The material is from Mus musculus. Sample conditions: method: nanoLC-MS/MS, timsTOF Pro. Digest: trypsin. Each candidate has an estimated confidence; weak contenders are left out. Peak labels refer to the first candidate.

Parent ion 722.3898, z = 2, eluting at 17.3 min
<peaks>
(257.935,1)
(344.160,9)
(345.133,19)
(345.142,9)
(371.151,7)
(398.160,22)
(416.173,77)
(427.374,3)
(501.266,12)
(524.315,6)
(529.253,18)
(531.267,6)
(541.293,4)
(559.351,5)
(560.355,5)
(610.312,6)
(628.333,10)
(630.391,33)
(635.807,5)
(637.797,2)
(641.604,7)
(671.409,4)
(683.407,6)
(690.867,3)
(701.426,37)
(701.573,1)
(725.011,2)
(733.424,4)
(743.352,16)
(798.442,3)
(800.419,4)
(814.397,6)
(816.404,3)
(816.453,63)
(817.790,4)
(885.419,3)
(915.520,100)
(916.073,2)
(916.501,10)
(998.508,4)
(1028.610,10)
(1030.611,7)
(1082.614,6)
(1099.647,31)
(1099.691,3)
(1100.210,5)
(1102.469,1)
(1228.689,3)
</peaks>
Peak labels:
* 559.351 = y5
* 630.391 = y6 +A
* 701.426 = y7 +A
* 816.453 = y8 +D
* 915.520 = y9 +V
* 1028.610 = y10 +I
* 1099.647 = y11 +A
* 1228.689 = y12 +E
* 345.142 = b3 +[Carbamidomethyl]-TGE
* 416.173 = b4 +A
* 529.253 = b5 +I
* 628.333 = b6 +V
* 743.352 = b7 +D
* 814.397 = b8 +A
* 885.419 = b9 +A
* 998.508 = b10 +L
* 683.407 = y7-18
* 798.442 = y8-18
* 1082.614 = y11-17
* 398.160 = b4-18
* 610.312 = b6-18
* 501.266 = a5
Match: [Carbamidomethyl]-TGEAIVDAALSALR [0.70]
Observed mass: 1442.765 Da